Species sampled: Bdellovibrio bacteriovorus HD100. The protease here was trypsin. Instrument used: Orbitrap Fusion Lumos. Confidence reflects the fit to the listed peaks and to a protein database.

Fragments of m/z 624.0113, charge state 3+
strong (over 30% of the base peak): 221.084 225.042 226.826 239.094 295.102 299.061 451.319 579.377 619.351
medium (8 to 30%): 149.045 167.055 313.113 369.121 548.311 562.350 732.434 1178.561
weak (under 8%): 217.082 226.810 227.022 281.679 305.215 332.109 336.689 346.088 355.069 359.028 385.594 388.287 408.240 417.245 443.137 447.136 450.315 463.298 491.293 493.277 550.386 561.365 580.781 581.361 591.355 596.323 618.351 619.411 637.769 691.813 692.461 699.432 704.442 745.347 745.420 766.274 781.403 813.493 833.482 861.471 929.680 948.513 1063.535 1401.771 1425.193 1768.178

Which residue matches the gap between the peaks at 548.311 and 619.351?
It works out to 71.040, which fits alanine (A) (residue mass 71.037).

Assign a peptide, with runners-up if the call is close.
[+304.2071]-WGALTDDDIQK[+304.2071]
How sure: very high
Also possible: none

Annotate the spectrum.
- 281.679: y2-NH3++
- 305.215: whole tag
- 332.109: internal TDD
- 346.088: internal DDD
- 447.136: internal TDDD
- 451.319: y1+
- 463.298: a1+
- 491.293: b1+
- 548.311: b2+
- 561.365: y2-H2O+
- 562.350: y2-NH3+
- 579.377: y2+
- 591.355: a3+
- 619.351: b3+
- 692.461: y3+
- 704.442: a4+
- 732.434: b4+
- 833.482: b5+
- 948.513: b6+
- 1063.535: b7+
- 1178.561: b8+

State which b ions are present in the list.
b1, b2, b3, b4, b5, b6, b7 and b8.